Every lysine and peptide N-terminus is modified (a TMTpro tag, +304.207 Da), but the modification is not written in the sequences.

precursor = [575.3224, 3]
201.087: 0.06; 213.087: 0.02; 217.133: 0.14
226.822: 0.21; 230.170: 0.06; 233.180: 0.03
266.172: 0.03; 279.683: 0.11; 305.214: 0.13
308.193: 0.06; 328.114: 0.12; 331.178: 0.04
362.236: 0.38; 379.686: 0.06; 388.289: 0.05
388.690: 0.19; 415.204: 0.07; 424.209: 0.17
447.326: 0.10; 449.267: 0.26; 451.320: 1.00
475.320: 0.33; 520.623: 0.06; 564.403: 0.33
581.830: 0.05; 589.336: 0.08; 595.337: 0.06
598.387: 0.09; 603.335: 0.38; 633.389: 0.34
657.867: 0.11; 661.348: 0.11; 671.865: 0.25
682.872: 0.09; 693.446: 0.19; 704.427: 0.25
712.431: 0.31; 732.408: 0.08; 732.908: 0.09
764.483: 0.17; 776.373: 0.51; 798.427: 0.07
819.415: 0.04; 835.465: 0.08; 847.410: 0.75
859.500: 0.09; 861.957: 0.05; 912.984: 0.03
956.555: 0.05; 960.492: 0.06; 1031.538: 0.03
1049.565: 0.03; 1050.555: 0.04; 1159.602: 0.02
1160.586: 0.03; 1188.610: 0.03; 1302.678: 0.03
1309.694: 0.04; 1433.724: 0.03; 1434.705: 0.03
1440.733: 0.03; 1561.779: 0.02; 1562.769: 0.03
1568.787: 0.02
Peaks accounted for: 201.087 [int(AE)]; 213.087 [int(PD)]; 305.214 [tag ion]; 328.114 [int(PDD)]; 362.236 [b1+]; 449.267 [b2+]; 451.320 [y1+]; 564.403 [y2+]; 661.348 [b4+]; 693.446 [y3+]; 764.483 [y4+]; 776.373 [b5+]; 819.415 [a6+]; 847.410 [b6+]; 960.492 [b7+]; 1031.538 [b8+]
Call: GSPDDALAEIK [fairly confident, 90%]
Modified residues: only the fixed ones | Chemical formula: C63[13C]14H128N14[15N]4O25 | Neutral mass: 1722.945 Da | Order taken from the database: P3-D4

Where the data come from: Enzyme: trypsin. The experiment used Orbitrap Fusion Lumos as its mass spectrometer.